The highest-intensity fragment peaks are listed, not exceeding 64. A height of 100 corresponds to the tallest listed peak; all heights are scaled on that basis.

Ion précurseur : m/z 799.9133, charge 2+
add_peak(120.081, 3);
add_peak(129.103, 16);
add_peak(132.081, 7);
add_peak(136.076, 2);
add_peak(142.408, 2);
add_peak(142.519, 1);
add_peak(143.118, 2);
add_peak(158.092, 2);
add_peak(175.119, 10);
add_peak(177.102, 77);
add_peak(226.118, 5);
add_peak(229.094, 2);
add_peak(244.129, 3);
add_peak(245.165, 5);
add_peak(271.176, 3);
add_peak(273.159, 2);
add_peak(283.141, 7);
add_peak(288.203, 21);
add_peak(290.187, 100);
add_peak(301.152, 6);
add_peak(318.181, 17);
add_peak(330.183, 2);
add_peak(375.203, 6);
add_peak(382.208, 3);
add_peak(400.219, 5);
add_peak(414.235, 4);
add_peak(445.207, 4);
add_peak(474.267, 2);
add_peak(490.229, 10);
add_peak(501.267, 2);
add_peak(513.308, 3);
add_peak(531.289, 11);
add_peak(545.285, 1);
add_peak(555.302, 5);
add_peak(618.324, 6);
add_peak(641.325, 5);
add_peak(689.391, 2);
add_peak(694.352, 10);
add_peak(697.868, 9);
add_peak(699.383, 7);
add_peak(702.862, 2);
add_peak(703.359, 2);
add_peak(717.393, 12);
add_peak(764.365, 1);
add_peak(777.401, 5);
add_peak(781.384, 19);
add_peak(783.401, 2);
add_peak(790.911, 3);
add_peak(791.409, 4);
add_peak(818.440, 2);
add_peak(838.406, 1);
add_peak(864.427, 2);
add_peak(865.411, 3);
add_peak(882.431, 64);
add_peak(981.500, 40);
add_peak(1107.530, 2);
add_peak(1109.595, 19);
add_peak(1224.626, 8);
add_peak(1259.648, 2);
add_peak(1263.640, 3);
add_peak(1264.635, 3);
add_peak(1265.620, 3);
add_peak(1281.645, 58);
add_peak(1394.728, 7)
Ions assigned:
| m/z | ion |
|---|---|
| 120.081 | Imm-F |
| 136.076 | Imm-Y |
| 158.092 | y1-NH3 |
| 175.119 | y1 |
| 177.102 | a1 |
| 244.129 | internal DK |
| 271.176 | y2-NH3 |
| 288.203 | y2 |
| 290.187 | a2 |
| 301.152 | internal GDK |
| 318.181 | b2 |
| 375.203 | b3 |
| 400.219 | y3-NH3 |
| 414.235 | internal LGDK |
| 474.267 | y4 |
| 490.229 | b4 |
| 531.289 | y5 |
| 555.302 | y10^2+ |
| 618.324 | b5 |
| 641.325 | y12^2+ |
| 694.352 | y6 |
| 697.868 | y13^2+ |
| 699.383 | b6-H2O |
| 717.393 | b6 |
| 764.365 | y7-NH3 |
| 781.384 | y7 |
| 790.911 | prec-H2O^2+ |
| 791.409 | prec-H2O^2+ M+1 |
| 818.440 | b7 |
| 864.427 | y8-H2O |
| 865.411 | y8-NH3 |
| 882.431 | y8 |
| 981.500 | y9 |
| 1109.595 | y10 |
| 1224.626 | y11 |
| 1263.640 | y12-H2O |
| 1264.635 | y12-H2O M+1 |
| 1281.645 | y12 |
| 1394.728 | y13 |
Proposed sequence: [Carbamidomethyl]-FLGDKVTSYGGELR 80%
Neutral mass: 1597.812 Da

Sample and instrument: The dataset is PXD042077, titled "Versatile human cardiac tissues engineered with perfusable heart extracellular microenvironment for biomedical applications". Sample organism: Sus scrofa domesticus. Conditions of this sample: material: decellularized heart extracellular matrix hydrogel. The proteins were cleaved with trypsin. Instrument = Q Exactive HF; fragmentation = HCD.